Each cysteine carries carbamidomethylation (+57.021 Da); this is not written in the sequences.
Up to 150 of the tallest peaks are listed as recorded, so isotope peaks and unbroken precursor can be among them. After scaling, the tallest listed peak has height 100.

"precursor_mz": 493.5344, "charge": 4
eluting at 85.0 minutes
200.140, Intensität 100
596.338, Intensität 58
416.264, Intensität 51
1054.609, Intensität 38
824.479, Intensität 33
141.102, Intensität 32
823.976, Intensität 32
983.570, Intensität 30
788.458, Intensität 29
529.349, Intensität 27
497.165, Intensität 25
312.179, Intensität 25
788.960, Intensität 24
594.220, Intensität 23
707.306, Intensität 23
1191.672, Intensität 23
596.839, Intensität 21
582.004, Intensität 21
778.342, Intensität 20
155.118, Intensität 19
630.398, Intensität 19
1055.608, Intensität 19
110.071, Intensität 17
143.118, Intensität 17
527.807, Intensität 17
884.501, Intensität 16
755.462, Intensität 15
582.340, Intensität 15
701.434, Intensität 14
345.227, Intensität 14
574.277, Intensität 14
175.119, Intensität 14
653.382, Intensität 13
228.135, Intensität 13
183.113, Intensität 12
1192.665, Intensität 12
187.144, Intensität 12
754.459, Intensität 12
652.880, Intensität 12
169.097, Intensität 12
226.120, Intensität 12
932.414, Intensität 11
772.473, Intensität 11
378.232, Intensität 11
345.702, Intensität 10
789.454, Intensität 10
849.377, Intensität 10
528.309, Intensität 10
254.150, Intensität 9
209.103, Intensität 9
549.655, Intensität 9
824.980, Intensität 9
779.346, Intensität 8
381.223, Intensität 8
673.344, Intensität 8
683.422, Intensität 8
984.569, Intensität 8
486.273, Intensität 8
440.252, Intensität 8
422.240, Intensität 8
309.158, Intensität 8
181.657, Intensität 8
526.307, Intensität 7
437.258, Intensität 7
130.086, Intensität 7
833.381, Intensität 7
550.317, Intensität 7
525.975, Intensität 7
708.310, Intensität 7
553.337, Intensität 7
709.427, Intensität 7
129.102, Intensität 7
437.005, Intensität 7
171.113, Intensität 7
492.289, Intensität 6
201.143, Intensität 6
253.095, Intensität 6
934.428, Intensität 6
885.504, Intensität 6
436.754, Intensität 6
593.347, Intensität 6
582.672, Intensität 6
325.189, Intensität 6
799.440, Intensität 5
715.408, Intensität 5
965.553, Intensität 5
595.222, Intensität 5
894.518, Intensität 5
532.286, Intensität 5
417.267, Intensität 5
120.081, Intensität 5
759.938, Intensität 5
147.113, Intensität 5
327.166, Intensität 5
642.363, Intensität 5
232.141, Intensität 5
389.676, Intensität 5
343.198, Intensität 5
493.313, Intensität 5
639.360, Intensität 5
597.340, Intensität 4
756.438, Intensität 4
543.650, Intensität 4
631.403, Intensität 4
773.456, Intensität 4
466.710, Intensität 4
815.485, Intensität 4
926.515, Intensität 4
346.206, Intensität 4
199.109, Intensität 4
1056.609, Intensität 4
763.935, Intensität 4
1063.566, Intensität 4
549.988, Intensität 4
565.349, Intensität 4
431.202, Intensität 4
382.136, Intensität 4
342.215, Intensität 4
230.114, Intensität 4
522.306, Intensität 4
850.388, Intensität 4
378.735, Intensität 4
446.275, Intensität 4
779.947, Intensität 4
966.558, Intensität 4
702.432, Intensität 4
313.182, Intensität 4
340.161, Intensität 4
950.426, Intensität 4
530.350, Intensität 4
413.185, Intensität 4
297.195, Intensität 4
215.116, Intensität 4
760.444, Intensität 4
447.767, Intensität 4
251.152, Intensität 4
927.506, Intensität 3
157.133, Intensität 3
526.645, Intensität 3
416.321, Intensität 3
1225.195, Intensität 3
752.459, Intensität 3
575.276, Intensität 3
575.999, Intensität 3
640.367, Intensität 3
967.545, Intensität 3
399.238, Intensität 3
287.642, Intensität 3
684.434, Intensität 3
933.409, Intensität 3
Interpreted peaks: immonium H at 110.07, y1-H2O at 129.10, y1-NH3 at 130.09, int PA-CO at 141.10, int AV-CO at 143.12, y1 at 147.11, int PA at 169.10, int AV at 171.11, a2 at 200.14, a2 isotope at 201.14, int HA at 209.10, int PAG at 226.12, b2 at 228.14, int AGT at 230.11, int IH at 251.15, a3 at 297.20, b3 at 325.19, int AGTL at 343.20, y8 2+ at 378.23, y8 2+ isotope at 378.74, int ELR at 399.24, y18 4+ at 436.75, y18 4+ isotope at 437.01, y18 4+ 2nd isotope at 437.26, int PAGTL at 440.25, y6 at 486.27, y16 3+ at 525.98, y16 3+ isotope at 526.31, y16 3+ 2nd isotope at 526.65, y11 2+ at 527.81, y11 2+ isotope at 528.31, y17 3+ at 549.66, y17 3+ isotope at 549.99, int PAGTLI at 553.34, y18 3+ at 582.00, y18 3+ isotope at 582.34, y18 3+ 2nd isotope at 582.67, y12 2+ at 596.34, y12 2+ isotope at 596.84, y12 2+ 2nd isotope at 597.34, y13 2+ at 652.88, y13 2+ isotope at 653.38, y14 2+ at 709.43, y8 at 755.46, y16-NH3 2+ at 779.95, y16 2+ at 788.46, y16 2+ isotope at 788.96, y17 2+ at 823.98, y17 2+ isotope at 824.48, y17 2+ 2nd isotope at 824.98, y9 at 884.50, y9 isotope at 885.50, y10-H2O at 965.55, y10-H2O isotope at 966.56, y10 at 983.57, y10 isotope at 984.57, y11 at 1054.61, y11 isotope at 1055.61, y11 2nd isotope at 1056.61, y12 at 1191.67, y12 isotope at 1192.67
Leading candidate: NIPAGTLIHAVELRPGGGAK
P(correct): 99%
Mods: none
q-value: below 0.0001
Species: Mycobacterium tuberculosis
Looks chimeric with: DHEDPLAATIALGR (3+), giving y1 at 175.12, y2 at 232.14, b2 at 253.10, y3 at 345.23, b3 at 382.14, y4 at 416.26, b4 at 497.17, y5 at 529.35, b5 at 594.22, y6 at 630.40, y7 at 701.43, b6 at 707.31, y8 at 772.47, b7 at 778.34, b8 at 849.38, b9 at 950.43

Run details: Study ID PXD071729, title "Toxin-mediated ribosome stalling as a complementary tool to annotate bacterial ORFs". The sample under study is from Mycobacterium tuberculosis H37Rv. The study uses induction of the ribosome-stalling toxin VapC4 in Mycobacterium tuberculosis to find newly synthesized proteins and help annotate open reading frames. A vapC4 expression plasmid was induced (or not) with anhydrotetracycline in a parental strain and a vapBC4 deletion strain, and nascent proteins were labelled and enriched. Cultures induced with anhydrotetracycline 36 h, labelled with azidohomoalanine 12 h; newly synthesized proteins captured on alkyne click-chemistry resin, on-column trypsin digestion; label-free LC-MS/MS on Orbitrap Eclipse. Digest: trypsin. The measurements were made on Orbitrap Eclipse.